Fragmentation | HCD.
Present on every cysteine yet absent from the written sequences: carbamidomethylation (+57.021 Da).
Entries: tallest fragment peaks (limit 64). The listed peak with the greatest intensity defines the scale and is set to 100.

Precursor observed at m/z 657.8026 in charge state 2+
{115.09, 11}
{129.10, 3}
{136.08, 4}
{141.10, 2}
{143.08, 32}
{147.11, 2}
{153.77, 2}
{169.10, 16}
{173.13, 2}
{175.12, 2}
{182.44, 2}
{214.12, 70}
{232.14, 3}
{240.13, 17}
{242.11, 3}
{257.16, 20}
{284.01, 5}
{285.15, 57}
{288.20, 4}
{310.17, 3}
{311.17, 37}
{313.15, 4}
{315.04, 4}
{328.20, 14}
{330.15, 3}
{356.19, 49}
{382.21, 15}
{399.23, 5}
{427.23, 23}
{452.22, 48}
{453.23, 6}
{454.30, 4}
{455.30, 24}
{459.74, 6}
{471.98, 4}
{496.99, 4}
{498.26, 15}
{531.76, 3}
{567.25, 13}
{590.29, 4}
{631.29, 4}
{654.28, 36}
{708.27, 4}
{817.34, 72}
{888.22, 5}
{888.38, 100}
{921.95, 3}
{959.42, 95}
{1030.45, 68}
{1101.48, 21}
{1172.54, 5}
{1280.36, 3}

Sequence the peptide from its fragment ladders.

At charge 2+, a precursor m/z of 657.8026 gives a neutral mass of 1313.591 Da.

Beginning at water plus a proton (19.018), read the y ions from the C-terminus:
y1 175.12: +156.10 = R
y2 232.14: +57.02 = G
y4 452.22: +220.08 = possibly G + Y
y5 567.25: +115.03 = D
y6 654.28: +87.03 = S
y7 817.34: +163.06 = Y
y8 888.38: +71.04 = A
y9 959.42: +71.04 = A
y10 1030.45: +71.03 = A
y11 1101.48: +71.03 = A
Last y ion to whole peptide (MH+): 213.12 = possibly G + R, or N + V

Take a proton (1.007) as the start and read the b series from the N-terminus:
b2 143.08: +142.07 = maybe A + A
b3 214.12: +71.04 = A
b4 285.15: +71.03 = A
b5 356.19: +71.04 = A
b6 427.23: +71.04 = A
b7 498.26: +71.03 = A

So far the sequence reads {142.07}AAAAAYSD{220.08}GR, with masses in place of the unread parts.

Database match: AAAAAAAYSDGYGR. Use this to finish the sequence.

AA accounts for the 142.07 gap (calc. 142.074).
GY accounts for the 220.08 gap (calc. 220.085).
Whole peptide: calculated 1313.600 Da, measured 1313.591.

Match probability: 99%
Labelled peaks: 175.12 (y1), 232.14 (y2), 452.22 (y4), 567.25 (y5), 654.28 (y6), 817.34 (y7), 888.38 (y8), 959.42 (y9), 1030.45 (y10), 1101.48 (y11), 143.08 (b2), 214.12 (b3), 285.15 (b4), 356.19 (b5), 427.23 (b6), 498.26 (b7), 115.09 (a2), 257.16 (a4), 328.20 (a5), 399.23 (a6), 136.08 (imm Y)